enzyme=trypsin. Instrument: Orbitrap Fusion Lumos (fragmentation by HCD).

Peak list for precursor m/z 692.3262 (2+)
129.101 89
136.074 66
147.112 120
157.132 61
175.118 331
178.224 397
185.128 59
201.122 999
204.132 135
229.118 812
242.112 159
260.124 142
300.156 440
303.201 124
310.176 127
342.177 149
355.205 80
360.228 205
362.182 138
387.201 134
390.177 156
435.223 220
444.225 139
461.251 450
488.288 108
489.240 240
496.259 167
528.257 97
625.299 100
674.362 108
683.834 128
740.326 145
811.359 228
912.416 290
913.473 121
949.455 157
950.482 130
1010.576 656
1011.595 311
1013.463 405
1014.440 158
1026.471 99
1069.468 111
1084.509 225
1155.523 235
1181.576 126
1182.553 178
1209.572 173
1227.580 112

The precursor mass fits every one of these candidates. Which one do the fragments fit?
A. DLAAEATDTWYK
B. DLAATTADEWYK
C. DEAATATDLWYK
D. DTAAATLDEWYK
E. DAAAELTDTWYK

B. Matches (b and y ions) = 8 for A, 12 for B, 3 for C, 5 for D and 4 for E.

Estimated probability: 0.99
Ion assignments: 129.10: y1-H2O; 136.07: imm. Y; 147.11: y1; 185.13: internal-LA; 201.12: a2; 229.12: b2; 300.16: b3; 310.18: y2; 496.26: y3; 625.30: y4; 740.33: y5; 811.36: y6; 912.42: y7; 1013.46: y8; 1084.51: y9; 1155.52: y10